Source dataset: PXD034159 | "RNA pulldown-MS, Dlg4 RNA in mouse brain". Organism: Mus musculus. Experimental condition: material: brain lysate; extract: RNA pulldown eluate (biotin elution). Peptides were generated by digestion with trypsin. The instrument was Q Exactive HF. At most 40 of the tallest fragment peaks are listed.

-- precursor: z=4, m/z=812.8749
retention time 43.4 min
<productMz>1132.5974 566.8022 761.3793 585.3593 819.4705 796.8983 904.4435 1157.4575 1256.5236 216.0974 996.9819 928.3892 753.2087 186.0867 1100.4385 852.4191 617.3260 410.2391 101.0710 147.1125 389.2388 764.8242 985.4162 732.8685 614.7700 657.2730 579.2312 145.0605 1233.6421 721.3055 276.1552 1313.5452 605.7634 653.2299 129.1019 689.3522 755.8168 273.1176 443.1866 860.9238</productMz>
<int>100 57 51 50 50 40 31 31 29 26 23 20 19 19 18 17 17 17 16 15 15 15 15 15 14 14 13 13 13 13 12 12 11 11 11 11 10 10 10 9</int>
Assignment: GSGFGHNGVDGN(deam)GVGQSQAGSGSTPSEPHPVLEK [95%]
Modifications: deamidation on N12; Elemental formula: C135H206N42O52; Mass error: -1.9 ppm; Backbone bonds with an ion: 21 of 33; Protein's organism: Mus musculus; Neutral mass: 3247.470 Da; Stretches of unproven order: G1-S2, G3-N7, G8-D10, G22-S23, P25-E27, P28-H29, P30-V31
Labelled peaks: y10 at 1132.60, y10 2+ at 566.80, y15 2+ at 761.38, y5 at 585.36, y7 at 819.47, y16 2+ at 796.90, y18 2+ at 904.44, b13 at 1157.46, b14 at 1256.52, int QS at 216.10, y20 2+ at 996.98, b10 at 928.39, int GQ at 186.09, b12 at 1100.44, y17-NH3 2+ at 852.42, y11 2+ at 617.33, y7 2+ at 410.24, imm Q at 101.07, y1 at 147.11, y3 at 389.24, b17 2+ at 764.82, b11 at 985.42, y14 2+ at 732.87, b7 at 657.27, b13 2+ at 579.23, b2 at 145.06, y11 at 1233.64, b16 2+ at 721.31, y2 at 276.16, b15 at 1313.55, y1-H2O at 129.10, y13 2+ at 689.35, b17-H2O 2+ at 755.82, int GQS at 273.12, y17 2+ at 860.92